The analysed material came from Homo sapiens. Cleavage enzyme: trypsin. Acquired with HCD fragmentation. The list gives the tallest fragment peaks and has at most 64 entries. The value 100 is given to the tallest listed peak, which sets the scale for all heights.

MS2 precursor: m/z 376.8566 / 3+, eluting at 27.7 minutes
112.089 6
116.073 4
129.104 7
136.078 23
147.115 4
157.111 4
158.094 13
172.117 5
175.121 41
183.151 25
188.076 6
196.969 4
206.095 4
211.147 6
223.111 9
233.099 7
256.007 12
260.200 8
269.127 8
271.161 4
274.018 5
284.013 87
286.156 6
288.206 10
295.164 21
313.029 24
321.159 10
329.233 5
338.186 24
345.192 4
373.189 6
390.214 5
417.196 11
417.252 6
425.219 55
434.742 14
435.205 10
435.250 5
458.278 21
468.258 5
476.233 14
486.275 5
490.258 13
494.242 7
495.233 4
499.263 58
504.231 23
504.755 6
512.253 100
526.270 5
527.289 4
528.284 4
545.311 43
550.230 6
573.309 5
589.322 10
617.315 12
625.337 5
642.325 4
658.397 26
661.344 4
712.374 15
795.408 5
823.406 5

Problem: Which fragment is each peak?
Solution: 175.12 y1 +R | 338.19 y2 +Y | 425.22 y3 +S | 512.25 y4 +S | 625.34 y5 +L | 712.37 y6 +S | 434.74 y7++ +R | 499.26 y8++ +E | 417.20 b3 +MER | 504.23 b4 +S | 617.32 b5 +L | 157.11 y1-H2O | 158.09 y1-NH3 | 321.16 y2-NH3 | 494.24 y4-H2O | 490.26 y8-H2O++ | 233.10 a2 | 476.23 a4 | 589.32 a5 | 286.16 internal ER | 373.19 internal ERS | 486.28 internal ERSL | 112.09 imm(R-NH3) | 136.08 imm(Y)

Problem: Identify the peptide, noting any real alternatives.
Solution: MERSLSSYR
ID confidence: 99%

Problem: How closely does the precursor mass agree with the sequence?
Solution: Calculated m/z 376.8537 implies an error of +7.6 ppm.